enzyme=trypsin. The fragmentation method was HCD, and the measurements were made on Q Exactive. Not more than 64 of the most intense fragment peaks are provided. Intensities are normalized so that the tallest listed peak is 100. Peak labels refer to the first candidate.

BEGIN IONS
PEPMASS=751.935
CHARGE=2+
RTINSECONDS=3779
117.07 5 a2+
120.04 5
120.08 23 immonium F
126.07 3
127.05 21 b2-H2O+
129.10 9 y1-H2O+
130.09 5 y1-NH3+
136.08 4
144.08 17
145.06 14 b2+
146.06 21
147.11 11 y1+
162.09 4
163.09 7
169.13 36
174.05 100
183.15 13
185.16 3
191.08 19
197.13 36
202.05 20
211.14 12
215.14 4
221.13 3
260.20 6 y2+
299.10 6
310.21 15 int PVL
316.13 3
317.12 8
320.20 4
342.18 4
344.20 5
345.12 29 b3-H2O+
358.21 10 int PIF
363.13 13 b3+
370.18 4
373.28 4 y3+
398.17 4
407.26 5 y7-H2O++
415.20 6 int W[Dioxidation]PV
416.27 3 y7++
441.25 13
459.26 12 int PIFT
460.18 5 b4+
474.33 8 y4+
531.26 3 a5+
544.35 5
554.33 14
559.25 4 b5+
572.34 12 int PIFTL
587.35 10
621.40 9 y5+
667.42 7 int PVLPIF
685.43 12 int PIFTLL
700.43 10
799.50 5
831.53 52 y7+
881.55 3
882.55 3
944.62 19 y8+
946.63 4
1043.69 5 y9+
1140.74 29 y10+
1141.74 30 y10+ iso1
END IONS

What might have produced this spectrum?
GSW[Dioxidation]PVLPIFTLLK
Probability: 90%

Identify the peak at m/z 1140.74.
The ion observed at m/z 1140.74 is y10+. It represents the last 10 residues (PVLPIFTLLK), charge 1+.

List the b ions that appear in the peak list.
b2, b3, b4 and b5.